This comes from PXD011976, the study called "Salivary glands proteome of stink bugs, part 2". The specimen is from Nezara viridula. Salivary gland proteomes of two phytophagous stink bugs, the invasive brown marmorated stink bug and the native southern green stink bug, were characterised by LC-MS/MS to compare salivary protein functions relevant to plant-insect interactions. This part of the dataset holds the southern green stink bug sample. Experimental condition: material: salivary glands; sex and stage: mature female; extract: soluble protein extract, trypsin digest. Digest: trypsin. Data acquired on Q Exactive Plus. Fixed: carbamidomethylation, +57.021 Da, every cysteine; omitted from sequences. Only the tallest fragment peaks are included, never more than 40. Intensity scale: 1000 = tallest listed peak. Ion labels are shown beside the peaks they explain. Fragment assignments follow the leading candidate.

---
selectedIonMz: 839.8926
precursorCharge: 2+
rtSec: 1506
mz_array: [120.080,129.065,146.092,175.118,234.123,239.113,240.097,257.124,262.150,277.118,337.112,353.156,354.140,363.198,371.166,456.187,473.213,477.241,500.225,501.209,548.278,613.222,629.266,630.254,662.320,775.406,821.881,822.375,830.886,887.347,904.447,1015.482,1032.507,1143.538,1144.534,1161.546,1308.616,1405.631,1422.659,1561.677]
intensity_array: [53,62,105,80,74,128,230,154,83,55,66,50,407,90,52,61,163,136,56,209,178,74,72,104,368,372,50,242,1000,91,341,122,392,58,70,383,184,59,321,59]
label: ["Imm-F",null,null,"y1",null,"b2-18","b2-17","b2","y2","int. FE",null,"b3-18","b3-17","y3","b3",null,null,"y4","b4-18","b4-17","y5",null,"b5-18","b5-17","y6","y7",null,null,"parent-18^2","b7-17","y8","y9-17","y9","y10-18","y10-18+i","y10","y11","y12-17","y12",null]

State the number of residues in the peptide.
The peptide has 14 residues.

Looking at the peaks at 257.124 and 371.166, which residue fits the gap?
The gap amounts to 114.042; the matching residue is asparagine (N) at residue mass 114.043.

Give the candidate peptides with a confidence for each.
QQNFEQELNANTSR - almost certain, 99%

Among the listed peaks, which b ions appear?
b2 and b3.

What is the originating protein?
Spectrin alpha chain (NEZAVI_LOCUS11186, A0A9P0HHY6), residues 617 to 630.

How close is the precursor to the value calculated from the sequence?
The theoretical m/z is 839.8926, which gives an error of 0.0 ppm.